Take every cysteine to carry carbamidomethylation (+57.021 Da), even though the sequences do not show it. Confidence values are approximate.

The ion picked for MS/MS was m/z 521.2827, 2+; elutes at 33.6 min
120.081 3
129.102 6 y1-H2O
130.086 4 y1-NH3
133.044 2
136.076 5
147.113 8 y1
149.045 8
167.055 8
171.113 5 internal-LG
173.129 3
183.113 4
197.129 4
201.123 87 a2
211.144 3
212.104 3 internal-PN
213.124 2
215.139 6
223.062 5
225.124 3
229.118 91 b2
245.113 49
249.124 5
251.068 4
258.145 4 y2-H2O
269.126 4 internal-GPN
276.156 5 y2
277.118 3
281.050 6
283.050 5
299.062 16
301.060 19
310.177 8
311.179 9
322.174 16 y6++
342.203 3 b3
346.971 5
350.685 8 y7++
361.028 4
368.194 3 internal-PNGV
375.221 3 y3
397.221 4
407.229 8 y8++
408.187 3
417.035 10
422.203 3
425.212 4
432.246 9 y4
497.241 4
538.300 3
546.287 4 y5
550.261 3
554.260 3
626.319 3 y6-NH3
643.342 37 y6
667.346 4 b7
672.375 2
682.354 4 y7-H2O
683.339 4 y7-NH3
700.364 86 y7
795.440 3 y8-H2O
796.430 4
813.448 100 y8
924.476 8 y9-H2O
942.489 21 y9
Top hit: VELGPNGVEK (prob. 0.99)
Mods: none
Elemental formula: C45H76N12O16
Calculated mass: 1040.5502 Da
Precursor error: +0.6 ppm
Share of listed intensity explained: 70%
Bond coverage: 9 of 9
Protein match: Malate dehydrogenase (AO090005000438, Q2USG3)
Protein positions: 294-303
Organism: Aspergillus oryzae
Order not shown by the fragments: none

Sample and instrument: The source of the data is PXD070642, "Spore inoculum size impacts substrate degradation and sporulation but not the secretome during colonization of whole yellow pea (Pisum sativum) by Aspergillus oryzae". Organisms in this study: Lathyrus oleraceus and Aspergillus oryzae RIB40. Recorded for this sample: material: aqueous extract of colonized pea; time: 7 days; medium: whole yellow pea (solid-state fermentation). The peptides result from digestion with trypsin. MS/MS acquired on Orbitrap Exploris 480.